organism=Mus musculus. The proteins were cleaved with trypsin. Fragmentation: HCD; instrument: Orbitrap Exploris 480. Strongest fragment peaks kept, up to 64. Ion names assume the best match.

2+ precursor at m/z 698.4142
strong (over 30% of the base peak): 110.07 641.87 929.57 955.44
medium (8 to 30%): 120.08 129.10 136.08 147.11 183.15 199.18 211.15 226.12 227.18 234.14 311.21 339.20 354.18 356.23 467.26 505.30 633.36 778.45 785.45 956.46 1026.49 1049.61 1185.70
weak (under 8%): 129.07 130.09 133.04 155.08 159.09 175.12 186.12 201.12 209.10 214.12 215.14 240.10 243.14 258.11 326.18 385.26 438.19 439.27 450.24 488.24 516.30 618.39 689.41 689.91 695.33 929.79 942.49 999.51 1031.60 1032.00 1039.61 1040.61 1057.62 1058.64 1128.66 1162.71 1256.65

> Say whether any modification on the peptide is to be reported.
No, none.

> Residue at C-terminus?
Lysine, symbol K.

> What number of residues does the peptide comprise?
14 residues in total.

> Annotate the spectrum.
147.11: y1 +K | 234.14: y2 +S | 505.30: y5 +SAI | 618.39: y6 +I | 929.57: y9 +PTL | 1057.62: y10 +Q | 1128.66: y11 +A | 1185.70: y12 +G | 641.87: y13²⁺ +P | 211.15: b2 +LP | 339.20: b4 +GA | 467.26: b5 +Q | 778.45: b8 +PTL | 1049.61: b11 +ISA | 129.10: y1-H2O | 130.09: y1-NH3 | 1039.61: y10-H2O | 1040.61: y10-NH3 | 633.36: y13-NH3²⁺ | 450.24: b5-NH3 | 1031.60: b11-H2O | 183.15: a2 | 311.21: a4 | 439.27: a5 | 689.41: precursor-H2O²⁺ | 689.91: precursor-NH3²⁺ | 129.07: internal GA | 155.08: internal PG | 199.18: internal LI-CO | 201.12: internal IS | 215.14: internal TL | 226.12: internal QP | 227.18: internal LI | 354.18: internal PGAQ

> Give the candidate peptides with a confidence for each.
LPGAQPTLISAISK 0.99

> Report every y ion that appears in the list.
y1, y2, y5, y6, y9, y10, y11, y12 and y13.

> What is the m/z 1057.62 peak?
mz=1057.62; ion=y10; description=the last 10 residues (QPTLISAISK), charge 1+

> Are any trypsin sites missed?
There are none.